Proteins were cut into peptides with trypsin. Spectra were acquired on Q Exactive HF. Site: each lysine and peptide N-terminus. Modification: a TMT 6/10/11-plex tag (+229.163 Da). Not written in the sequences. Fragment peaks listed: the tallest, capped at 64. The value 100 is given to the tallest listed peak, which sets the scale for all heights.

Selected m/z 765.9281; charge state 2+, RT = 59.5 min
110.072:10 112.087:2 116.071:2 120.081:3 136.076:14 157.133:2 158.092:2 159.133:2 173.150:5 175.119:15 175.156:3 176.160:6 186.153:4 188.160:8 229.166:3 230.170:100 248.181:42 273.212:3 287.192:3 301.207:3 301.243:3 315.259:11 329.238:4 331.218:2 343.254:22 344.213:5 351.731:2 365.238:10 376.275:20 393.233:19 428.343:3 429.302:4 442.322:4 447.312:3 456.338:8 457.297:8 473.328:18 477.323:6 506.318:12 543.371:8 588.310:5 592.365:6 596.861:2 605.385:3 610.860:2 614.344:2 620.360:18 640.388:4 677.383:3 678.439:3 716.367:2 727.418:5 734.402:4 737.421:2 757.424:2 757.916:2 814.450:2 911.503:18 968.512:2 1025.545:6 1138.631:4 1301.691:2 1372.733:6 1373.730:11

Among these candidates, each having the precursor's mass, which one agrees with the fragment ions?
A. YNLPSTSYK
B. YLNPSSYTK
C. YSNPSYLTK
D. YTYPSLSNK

Answer: B

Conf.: very strong
Marked peaks: 136.076 -> Y immonium; 230.170 -> tag ion; 365.238 -> a1; 376.275 -> y1; 393.233 -> b1; 477.323 -> y2; 506.318 -> b2; 592.365 -> a3; 620.360 -> b3; 640.388 -> y3; 727.418 -> y4; 757.424 -> parent-NH3^2; 757.916 -> parent-NH3^2+i; 814.450 -> y5; 911.503 -> y6; 1025.545 -> y7; 1138.631 -> y8